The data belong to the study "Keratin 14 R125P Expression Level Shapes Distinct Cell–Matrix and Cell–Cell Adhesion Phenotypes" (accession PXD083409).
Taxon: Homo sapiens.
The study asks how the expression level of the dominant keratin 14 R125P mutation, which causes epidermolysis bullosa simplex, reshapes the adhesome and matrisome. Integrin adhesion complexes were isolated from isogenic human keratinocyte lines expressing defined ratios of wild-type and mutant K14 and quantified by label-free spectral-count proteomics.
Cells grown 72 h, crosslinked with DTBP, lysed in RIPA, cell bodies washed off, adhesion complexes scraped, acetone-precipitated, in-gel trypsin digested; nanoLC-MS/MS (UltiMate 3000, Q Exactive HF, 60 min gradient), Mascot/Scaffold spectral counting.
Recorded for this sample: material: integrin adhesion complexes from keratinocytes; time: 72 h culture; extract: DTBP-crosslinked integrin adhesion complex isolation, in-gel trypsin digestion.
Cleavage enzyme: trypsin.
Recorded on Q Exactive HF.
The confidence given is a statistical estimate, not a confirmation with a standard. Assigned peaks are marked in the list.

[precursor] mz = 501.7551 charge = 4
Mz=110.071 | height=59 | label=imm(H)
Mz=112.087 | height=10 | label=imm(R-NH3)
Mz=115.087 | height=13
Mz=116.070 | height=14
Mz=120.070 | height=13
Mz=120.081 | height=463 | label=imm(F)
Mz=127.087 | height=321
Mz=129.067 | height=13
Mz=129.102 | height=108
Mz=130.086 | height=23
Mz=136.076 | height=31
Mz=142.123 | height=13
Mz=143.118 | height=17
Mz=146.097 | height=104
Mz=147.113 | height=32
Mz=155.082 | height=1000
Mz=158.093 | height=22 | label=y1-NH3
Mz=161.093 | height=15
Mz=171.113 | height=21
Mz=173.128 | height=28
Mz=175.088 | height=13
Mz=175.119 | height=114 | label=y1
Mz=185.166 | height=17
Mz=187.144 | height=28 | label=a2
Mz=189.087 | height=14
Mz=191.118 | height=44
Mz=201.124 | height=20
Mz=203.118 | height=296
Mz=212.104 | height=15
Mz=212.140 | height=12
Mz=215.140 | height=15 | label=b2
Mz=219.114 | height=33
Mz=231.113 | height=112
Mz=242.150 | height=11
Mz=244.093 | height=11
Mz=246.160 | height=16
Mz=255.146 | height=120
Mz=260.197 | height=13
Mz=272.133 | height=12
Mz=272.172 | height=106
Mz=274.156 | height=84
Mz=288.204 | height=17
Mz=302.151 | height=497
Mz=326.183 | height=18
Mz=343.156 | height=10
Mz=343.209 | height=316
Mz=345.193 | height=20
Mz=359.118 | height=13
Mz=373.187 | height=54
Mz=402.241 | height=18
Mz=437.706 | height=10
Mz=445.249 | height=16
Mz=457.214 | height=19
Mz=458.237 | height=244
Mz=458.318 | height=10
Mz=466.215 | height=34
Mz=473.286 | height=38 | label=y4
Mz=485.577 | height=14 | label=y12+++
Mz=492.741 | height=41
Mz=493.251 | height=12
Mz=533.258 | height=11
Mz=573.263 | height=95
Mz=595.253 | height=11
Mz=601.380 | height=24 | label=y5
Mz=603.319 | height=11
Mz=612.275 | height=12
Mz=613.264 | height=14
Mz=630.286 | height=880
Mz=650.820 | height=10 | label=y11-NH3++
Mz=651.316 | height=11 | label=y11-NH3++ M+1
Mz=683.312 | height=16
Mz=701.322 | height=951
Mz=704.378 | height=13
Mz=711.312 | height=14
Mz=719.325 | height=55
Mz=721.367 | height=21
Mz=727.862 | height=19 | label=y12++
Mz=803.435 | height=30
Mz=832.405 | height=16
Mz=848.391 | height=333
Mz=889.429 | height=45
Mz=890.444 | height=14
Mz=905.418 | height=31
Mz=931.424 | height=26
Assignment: ITSTFHQDVDGW(+15.99)KAVQR
Confidence: 35%
Other possibilities: none of these (65%)